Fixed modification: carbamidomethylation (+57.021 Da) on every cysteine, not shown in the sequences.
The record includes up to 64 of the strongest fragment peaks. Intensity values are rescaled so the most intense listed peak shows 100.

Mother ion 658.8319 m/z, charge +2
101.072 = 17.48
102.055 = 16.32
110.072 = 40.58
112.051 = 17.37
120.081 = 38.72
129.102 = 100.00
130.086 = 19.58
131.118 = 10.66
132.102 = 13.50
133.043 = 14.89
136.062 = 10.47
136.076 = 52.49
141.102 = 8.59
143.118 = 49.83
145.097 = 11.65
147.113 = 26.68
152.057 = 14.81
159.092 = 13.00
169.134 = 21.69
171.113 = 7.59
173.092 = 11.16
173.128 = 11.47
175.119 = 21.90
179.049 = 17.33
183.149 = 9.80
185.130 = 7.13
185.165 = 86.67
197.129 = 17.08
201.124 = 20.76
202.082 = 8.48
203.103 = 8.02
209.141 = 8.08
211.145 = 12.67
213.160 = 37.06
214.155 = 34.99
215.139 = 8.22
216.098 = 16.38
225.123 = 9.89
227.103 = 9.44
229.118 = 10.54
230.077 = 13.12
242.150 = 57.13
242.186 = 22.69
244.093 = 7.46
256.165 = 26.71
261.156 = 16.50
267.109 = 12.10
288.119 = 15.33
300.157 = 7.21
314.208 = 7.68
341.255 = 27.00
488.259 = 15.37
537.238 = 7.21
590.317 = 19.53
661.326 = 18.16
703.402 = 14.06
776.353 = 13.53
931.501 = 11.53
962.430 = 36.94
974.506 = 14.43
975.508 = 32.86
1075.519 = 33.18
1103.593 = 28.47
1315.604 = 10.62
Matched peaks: 175.12 = y1 +R, 661.33 = y6, 776.35 = y7 +D, 962.43 = y8 +W, 1075.52 = y9 +I, 242.15 = b2 +LQ, 225.12 = b2-NH3, 214.16 = a2, 101.07 = imm. Q, 102.06 = imm. E, 159.09 = imm. W
Interpretation: LQIWDTAGQER
Posterior probability: 0.85
Not ruled out: -
PTMs: none
Bonds covered: 5 of 10
Order taken from the database: L1-Q2, T6-E10

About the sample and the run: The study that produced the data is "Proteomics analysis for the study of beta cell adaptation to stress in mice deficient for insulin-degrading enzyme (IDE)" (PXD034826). This one is from Mus musculus. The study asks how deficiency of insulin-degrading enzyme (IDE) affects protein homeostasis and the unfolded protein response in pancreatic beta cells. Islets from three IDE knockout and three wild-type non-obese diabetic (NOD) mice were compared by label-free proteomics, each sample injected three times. Sample conditions: strain: NOD; material: pancreatic islets. Peptides were generated by digestion with trypsin. Run on timsTOF. Multiply charged fragments may be listed at their singly charged m/z, since the data were charge-deconvoluted.